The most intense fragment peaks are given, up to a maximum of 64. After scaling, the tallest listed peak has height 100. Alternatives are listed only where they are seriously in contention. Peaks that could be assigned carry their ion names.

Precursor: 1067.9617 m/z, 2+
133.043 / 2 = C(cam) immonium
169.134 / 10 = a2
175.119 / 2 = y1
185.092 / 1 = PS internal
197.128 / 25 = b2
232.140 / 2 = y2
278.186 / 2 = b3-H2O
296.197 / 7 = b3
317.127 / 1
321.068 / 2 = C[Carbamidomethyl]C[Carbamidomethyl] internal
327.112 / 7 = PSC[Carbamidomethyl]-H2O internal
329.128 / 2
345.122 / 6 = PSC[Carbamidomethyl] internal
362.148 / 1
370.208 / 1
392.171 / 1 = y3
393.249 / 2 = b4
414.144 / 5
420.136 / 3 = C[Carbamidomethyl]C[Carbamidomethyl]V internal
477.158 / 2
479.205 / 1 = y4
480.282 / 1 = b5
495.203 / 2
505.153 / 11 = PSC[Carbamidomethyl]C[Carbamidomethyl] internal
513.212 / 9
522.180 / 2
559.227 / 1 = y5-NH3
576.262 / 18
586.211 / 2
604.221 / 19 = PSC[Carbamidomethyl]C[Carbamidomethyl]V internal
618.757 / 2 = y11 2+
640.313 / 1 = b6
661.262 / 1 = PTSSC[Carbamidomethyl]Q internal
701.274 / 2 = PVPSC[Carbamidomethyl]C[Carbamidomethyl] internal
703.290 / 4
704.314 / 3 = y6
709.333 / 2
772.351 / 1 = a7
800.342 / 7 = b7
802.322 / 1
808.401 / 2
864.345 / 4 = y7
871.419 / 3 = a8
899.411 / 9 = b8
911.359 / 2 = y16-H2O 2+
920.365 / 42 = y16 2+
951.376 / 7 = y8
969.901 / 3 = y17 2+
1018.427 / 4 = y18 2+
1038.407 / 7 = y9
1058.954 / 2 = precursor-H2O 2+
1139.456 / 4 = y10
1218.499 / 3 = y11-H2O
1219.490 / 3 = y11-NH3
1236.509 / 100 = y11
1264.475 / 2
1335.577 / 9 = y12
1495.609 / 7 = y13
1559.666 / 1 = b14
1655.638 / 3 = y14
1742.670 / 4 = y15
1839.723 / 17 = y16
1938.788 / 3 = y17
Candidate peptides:
* VPVPSC[Carbamidomethyl]C[Carbamidomethyl]VPTSSC[Carbamidomethyl]QPSC[Carbamidomethyl]GR 0.99
Elemental formula: C84H139N27O30S4
Theoretical neutral mass: 2133.9064 Da
Mass error: +1.1 ppm
Intensity explained: 86%
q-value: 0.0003
Source protein: Keratin-associated protein 10-12 (KRTAP10-12, P60413)
Organism: Homo sapiens
Observed mass: 2133.909 Da
Residues the ladder does not order: none

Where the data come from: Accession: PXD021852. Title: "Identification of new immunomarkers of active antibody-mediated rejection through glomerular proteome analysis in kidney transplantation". Origin (species): Homo sapiens. Experimental condition: material: laser-microdissected glomeruli from FFPE kidney allograft biopsy. The protein sample was treated with trypsin for digestion. The spectra were recorded on Orbitrap Fusion Lumos.